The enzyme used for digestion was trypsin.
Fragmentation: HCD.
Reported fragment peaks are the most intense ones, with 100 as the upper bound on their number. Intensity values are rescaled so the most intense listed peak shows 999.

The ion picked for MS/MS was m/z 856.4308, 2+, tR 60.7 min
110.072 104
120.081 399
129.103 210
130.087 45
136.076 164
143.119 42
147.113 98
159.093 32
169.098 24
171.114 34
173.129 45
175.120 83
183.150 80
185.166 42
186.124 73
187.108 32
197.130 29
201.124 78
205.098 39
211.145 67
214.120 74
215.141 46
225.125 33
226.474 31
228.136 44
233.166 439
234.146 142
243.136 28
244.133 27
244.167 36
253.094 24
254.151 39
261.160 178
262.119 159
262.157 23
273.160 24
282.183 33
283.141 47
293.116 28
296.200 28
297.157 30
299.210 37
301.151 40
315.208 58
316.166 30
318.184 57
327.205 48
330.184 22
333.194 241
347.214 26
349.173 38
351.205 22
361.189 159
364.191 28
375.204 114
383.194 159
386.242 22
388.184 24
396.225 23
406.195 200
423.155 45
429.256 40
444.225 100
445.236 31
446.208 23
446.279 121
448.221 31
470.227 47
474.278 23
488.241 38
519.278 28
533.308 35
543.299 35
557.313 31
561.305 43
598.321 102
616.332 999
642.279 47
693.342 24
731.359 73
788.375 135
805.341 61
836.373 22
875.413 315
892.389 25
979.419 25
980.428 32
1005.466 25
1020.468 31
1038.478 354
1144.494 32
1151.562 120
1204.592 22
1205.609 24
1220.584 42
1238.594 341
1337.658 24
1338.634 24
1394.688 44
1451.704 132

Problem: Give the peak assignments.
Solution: 147.11 -> y1 +K, 234.15 -> y2 +S, 349.17 -> y3 +D, 406.20 -> y4 +G, 519.28 -> y5 +L, 616.33 -> y6 +P, 731.36 -> y7 +D, 788.38 -> y8 +G, 875.41 -> y9 +S, 1038.48 -> y10 +Y, 1151.56 -> y11 +L, 1238.59 -> y12 +S, 1337.66 -> y13 +V, 1394.69 -> y14 +G, 1451.70 -> y15 +G, 261.16 -> b2 +IF, 318.18 -> b3 +G, 375.20 -> b4 +G, 474.28 -> b5 +V, 561.31 -> b6 +S, 129.10 -> y1-H2O, 130.09 -> y1-NH3, 388.18 -> y4-H2O, 598.32 -> y6-H2O, 1020.47 -> y10-H2O, 1220.58 -> y12-H2O, 543.30 -> b6-H2O, 233.17 -> a2, 446.28 -> a5, 533.31 -> a6, 143.12 -> int LG-CO, 169.10 -> int VS-H2O, 171.11 -> int LG, 173.13 -> int SL-CO, 183.15 -> int PL-CO, 187.11 -> int VS, 201.12 -> int SL, 205.10 -> int FG, 211.15 -> int PL, 214.12 -> int GGV, 262.12 -> int FGG, 301.15 -> int GGVS, 361.19 -> int FGGV, 364.19 -> int SLY, 383.19 -> int GDPL, 423.16 -> int YSGD, 470.23 -> int PLGDS, 120.08 -> imm F, 136.08 -> imm Y

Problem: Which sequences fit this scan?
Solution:
* IFGGVSLYSGDPLGDSK (secure)

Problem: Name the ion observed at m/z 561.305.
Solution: m/z 561.305 corresponds to b6, i.e. the first 6 residues (IFGGVS), charge 1+.

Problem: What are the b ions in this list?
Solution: b2, b3, b4, b5 and b6.

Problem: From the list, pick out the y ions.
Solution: y1, y2, y3, y4, y5, y6, y7, y8, y9, y10, y11, y12, y13, y14 and y15.

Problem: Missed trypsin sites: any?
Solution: None were missed.